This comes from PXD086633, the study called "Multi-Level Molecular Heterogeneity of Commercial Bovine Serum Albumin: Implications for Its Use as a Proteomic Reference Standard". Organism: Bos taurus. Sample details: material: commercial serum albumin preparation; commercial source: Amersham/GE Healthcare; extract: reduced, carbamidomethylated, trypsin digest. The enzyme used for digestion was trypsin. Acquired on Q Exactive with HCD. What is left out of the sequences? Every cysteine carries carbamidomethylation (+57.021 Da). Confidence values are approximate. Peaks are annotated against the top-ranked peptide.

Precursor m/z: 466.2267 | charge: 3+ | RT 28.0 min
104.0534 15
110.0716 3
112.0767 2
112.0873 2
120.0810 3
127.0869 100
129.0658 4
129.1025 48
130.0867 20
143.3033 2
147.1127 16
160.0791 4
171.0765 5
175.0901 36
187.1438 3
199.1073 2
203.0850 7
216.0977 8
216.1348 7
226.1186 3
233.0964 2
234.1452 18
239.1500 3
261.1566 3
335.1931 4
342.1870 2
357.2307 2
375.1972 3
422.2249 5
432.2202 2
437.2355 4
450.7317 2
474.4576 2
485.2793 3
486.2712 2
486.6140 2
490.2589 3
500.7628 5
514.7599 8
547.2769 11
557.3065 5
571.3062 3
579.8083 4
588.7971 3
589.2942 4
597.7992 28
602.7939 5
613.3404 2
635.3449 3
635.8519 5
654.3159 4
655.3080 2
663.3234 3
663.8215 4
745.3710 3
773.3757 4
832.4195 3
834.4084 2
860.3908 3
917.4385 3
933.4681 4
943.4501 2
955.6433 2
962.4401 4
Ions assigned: 147.1127 is y1; 234.1452 is y2; 335.1931 is y3; 422.2249 is y4; 490.2589 is y8^2; 547.2769 is y9^2; 597.7992 is y10^2; 663.3234 is y11^2; 203.0850 is b2; 129.1025 is y1-18; 130.0867 is y1-17; 216.1348 is y2-18; 588.7971 is y10-18^2; 654.3159 is y11-18^2; 175.0901 is a2; 104.0534 is imm M; 112.0873 is imm R-17; 589.2942 is y10-18^2 M+1; 663.8215 is y11^2 M+1
Proposed sequence: AMTNLRQCSTSK 99%
PTMs: only the fixed ones; Molecular formula: C54H97N19O20S2; Bonds covered: 8 of 11; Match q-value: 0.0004; From protein: Serotransferrin (TF, Q29443); Position in protein: 683-694; Organism: Bos taurus; Measured neutral mass: 1395.658 Da; Order taken from the database: L5-C8